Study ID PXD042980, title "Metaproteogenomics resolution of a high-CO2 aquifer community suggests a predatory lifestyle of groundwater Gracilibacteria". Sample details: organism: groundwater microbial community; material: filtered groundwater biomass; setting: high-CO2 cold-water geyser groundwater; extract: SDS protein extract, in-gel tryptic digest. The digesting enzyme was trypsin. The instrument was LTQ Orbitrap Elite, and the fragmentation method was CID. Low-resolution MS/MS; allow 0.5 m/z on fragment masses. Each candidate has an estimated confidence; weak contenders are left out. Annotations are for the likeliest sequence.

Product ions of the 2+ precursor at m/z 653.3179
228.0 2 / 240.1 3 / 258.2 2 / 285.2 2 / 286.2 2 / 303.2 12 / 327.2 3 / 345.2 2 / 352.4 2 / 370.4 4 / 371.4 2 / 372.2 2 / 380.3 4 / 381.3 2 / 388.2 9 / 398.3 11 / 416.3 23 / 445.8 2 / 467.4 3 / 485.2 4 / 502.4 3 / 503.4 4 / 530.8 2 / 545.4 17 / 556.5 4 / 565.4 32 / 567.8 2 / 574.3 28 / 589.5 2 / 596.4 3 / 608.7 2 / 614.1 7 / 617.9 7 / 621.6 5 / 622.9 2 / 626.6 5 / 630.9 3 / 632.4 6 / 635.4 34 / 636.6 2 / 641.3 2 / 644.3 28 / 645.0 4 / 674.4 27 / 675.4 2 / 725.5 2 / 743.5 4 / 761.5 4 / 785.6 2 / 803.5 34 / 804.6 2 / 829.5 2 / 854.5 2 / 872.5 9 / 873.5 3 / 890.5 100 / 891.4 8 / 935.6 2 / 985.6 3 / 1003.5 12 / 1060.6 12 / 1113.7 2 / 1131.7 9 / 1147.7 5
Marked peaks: 303.2 b4 or y2, 388.2 a5, 398.3 b5-H2O or y3-H2O, 416.3 b5 or y3, 485.2 b6-H2O, 502.4 y8^2, 503.4 b6, 545.4 y4, 565.4 y10-H2O^2, 574.3 y10^2, 617.9 y11^2, 632.4 b7, 644.3 prec-H2O^2, 674.4 y5, 675.4 y5 isotope, 743.5 b8-H2O, 761.5 b8, 803.5 y6, 804.6 y6 isotope, 872.5 b9-H2O or y7-H2O, 890.5 y7, 891.4 y7 isotope, 1003.5 y8 or b10, 1060.6 y9, 1131.7 b11, 1147.7 y10
Assignment: ASSGLSEEEIQR (high, 99%)
PTMs: none
Calculated monoisotopic mass: 1304.6208 Da
Error: +0.3 ppm
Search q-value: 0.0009
Order taken from the database: E9-Q11